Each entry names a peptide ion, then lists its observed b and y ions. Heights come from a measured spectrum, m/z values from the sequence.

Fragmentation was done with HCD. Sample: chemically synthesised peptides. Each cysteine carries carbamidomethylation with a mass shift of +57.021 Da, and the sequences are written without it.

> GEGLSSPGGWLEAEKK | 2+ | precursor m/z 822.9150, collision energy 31
<peaks>
m/z 147.11; y 9; id y1
m/z 187.07; y 19; id b2
m/z 244.09; y 46; id b3
m/z 275.21; y 11; id y2
m/z 357.18; y 5; id b4
m/z 404.25; y 5; id y3
m/z 444.21; y 5; id b5
m/z 475.29; y 16; id y4
m/z 531.24; y 5; id b6
m/z 557.80; y 32; id y10^2
m/z 601.31; y 10; id y11^2
m/z 604.33; y 14; id y5
m/z 644.83; y 7; id y12^2
m/z 701.37; y 2; id y13^2
m/z 717.41; y 12; id y6
m/z 729.88; y 7; id y14^2
m/z 742.34; y 2; id b9
m/z 794.40; y 1; id y15^2
m/z 903.49; y 5; id y7
m/z 928.42; y 1; id b10
m/z 960.51; y 9; id y8
m/z 1017.54; y 17; id y9
m/z 1041.50; y 1; id b11
m/z 1114.59; y 100; id y10
m/z 1201.62; y 27; id y11
m/z 1288.65; y 39; id y12
m/z 1370.62; y 1; id b14
m/z 1458.76; y 4; id y14
</peaks>

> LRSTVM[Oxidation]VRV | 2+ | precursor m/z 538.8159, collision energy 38
<peaks>
m/z 118.09; y 55; id y1
m/z 270.19; y 51; id b2
m/z 274.19; y 15; id y2
m/z 373.26; y 19; id y3
m/z 480.28; y 46; id b8^2
m/z 482.27; y 21; id y8^2
m/z 557.34; y 100; id b5
m/z 704.38; y 55; id b6
m/z 807.44; y 54; id y7
</peaks>

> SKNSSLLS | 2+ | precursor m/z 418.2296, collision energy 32
<peaks>
m/z 106.05; y 100; id y1
m/z 216.13; y 28; id b2
m/z 219.13; y 39; id y2
m/z 330.18; y 5; id b3
m/z 504.24; y 15; id b5
m/z 617.33; y 72; id b6
m/z 730.41; y 11; id b7
</peaks>

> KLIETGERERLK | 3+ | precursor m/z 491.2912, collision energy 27
<peaks>
m/z 242.19; y 3; id b2
m/z 351.22; y 1; id y5^2
m/z 355.27; y 1; id b3
m/z 416.30; y 1; id y3
m/z 444.26; y 1; id y7^2
m/z 484.31; y 1; id b4
m/z 494.78; y 9; id y8^2
m/z 559.30; y 13; id y9^2
m/z 606.84; y 2; id b10^2
m/z 615.84; y 75; id y10^2
m/z 663.38; y 2; id b11^2
m/z 672.39; y 100; id y11^2
</peaks>